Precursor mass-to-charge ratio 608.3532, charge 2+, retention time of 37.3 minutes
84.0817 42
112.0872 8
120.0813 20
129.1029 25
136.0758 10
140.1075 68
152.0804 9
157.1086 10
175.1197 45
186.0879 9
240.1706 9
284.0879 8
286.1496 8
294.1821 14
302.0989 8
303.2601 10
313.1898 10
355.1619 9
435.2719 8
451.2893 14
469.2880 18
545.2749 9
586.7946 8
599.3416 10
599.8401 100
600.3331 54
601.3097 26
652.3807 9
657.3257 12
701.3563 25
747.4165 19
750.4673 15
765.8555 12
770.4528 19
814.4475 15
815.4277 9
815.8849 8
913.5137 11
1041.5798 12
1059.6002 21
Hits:
* RAQLPK[Propionyl]YQR (90%)
Formula: C54H90N18O14; Precursor mass error: +2.8 ppm; Share of listed intensity explained: 39%; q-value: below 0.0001; Protein: BUB3-interacting and GLEBS motif-containing protein ZNF207 (ZNF207, O43670); Species: Homo sapiens; Precursor neutral mass: 1214.692 Da; Order taken from the database: A2-L4, P5-K6
Peak labels: 175.1197 -> y1+, 747.4165 -> y5+, 1059.6002 -> y8+, 469.2880 -> b4+, 750.4673 -> b6+, 913.5137 -> b7+, 1041.5798 -> b8+, 157.1086 -> y1-H2O+, 286.1496 -> y2-NH3+, 599.3416 -> parent-H2O++, 599.8401 -> parent-NH3++, 313.1898 -> AQL internal, 112.0872 -> imm(R-NH3), 136.0758 -> imm(Y)

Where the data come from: Sample origin: Homo sapiens. Sample conditions: strain: U2OS; material: cells (histone gel bands from total extract). Protease: trypsin. MS/MS on Q Exactive HF, fragmentation by HCD.